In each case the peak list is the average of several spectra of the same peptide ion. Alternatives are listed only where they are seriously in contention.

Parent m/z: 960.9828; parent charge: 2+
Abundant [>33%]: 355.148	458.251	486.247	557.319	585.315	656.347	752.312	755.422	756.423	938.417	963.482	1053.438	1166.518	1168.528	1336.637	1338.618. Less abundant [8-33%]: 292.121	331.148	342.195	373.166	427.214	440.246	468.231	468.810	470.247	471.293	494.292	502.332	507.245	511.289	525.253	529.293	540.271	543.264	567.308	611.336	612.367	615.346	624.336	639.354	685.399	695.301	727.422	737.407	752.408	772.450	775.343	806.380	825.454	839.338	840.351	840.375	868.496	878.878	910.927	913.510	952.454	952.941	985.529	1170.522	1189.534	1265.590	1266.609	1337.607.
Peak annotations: {"int LDL": 342.195, "b4-H2O": 355.148, "b4": 373.166, "a5": 458.251, "b5-H2O": 468.231, "b5": 486.247, "a6": 557.319, "b6-H2O": 567.308, "b6": 585.315, "b7": 656.347, "y6": 695.301, "a8": 727.422, "b8-H2O": 737.407, "y7": 752.312, "b8": 755.422, "y8-CH4SO": 775.343, "y8": 839.338, "y8 isotope": 840.351, "b9": 868.496, "y9": 938.417, "parent-NH3++": 952.454, "parent-NH3++ isotope": 952.941, "y10": 1053.438, "y11": 1166.518, "y12": 1265.590, "y12 isotope": 1266.609, "y13": 1336.637}
Call: SGLDLVAVLDVSGSM(ox)QGEK (near certain, 99%)
Monoisotopic mass: 1919.9510 Da | Bonds covered: 10 of 18 | Residues the ladder does not order: S1-D4, S14-K19

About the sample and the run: The sample was taken from Zea mays. Peptides were fragmented with CID.